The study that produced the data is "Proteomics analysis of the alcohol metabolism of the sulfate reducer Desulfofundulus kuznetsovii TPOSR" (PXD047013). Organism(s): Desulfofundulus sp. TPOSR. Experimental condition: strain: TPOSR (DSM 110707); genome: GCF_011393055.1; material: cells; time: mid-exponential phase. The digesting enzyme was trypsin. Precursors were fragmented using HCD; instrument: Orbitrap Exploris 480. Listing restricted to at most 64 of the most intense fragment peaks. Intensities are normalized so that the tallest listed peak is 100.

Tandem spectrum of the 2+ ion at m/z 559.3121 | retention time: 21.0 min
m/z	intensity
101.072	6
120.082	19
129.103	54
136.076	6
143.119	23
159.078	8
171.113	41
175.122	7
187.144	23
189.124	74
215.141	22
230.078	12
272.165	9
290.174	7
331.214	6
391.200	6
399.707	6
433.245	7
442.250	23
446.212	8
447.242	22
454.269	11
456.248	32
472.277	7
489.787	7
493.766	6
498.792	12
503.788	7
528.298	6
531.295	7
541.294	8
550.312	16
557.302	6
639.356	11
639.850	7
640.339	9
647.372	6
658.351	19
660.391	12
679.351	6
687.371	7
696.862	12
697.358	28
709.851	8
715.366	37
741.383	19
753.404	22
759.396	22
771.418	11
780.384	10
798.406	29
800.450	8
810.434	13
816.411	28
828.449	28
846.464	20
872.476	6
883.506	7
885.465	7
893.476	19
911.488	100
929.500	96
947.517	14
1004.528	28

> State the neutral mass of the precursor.
1116.610 Da, which is the difference m/z − 1.00728 multiplied by 2.

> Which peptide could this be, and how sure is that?
IGTGEKELTLG (99%)

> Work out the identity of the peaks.
189.124 -> y2; 290.174 -> y3; 660.391 -> y6; 846.464 -> y8; 947.517 -> y9; 1004.528 -> y10; 171.113 -> b2; 272.165 -> b3; 715.366 -> b7; 828.449 -> b8; 929.500 -> b9; 771.418 -> y7-H2O; 493.766 -> y10-H2O^2; 697.358 -> b7-H2O; 810.434 -> b8-H2O; 911.488 -> b9-H2O; 456.248 -> b9-H2O^2; 143.119 -> a2; 687.371 -> a7; 800.450 -> a8; 550.312 -> precursor-H2O^2; 159.078 -> int(GT); 187.144 -> int(LT-CO); 215.141 -> int(LT); 472.277 -> int(KELT)

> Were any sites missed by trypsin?
The chain stayed uncut after K6, which makes 1.

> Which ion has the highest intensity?
mz=911.488; ion=b9-H2O; description=the first 9 residues (IGTGEKELT), charge 1+ after loss of water

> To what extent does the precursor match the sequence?
The calculated m/z comes out at 559.3086, for an error of +6.3 ppm.